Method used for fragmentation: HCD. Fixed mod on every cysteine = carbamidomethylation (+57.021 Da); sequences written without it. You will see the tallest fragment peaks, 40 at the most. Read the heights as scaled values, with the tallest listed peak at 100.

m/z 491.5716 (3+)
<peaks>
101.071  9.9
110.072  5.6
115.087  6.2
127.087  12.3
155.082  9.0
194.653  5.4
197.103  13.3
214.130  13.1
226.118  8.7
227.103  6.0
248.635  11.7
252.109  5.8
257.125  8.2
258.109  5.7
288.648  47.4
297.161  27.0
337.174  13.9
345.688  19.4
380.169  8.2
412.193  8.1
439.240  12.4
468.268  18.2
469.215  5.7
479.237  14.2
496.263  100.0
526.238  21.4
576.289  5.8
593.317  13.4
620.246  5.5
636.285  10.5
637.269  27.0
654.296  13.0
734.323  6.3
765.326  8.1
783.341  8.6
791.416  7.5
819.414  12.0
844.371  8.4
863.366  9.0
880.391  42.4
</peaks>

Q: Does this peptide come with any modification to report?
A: Yes. On the peptide: deamidation on Q8.

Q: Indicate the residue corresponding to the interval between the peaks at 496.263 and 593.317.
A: The residue mass of proline (P) is 97.053, which matches the gap of 97.054.

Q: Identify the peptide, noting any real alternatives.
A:
1. GRPQGPPQ[+0.9840]QGGHQQ (confidence 99%)

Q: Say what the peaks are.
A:
imm. Q	101.071
imm. H	110.072
int GP-CO	127.087
int GP	155.082
b2-NH3	197.103
b2	214.130
int PQ	226.118
int PQ[+0.9840]	227.103
b5^2	248.635
int GGH	252.109
y2-H2O	257.125
y2-NH3	258.109
b6-NH3^2	288.648
b6^2	297.161
b7-NH3^2	337.174
b7^2	345.688
int QGGH	380.169
y3	412.193
b4	439.240
a5	468.268
y4	469.215
b5-NH3	479.237
b5	496.263
y5	526.238
b6-NH3	576.289
b6	593.317
y6-NH3	637.269
y6	654.296
y7	783.341
a8	791.416
b8	819.414
y8-NH3	863.366
y8	880.391

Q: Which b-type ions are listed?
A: b2, b4, b5, b6, b7 and b8.

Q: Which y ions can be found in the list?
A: y3, y4, y5, y6, y7 and y8.

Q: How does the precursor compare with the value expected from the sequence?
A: The expected m/z is 491.5712, making the error +0.9 ppm.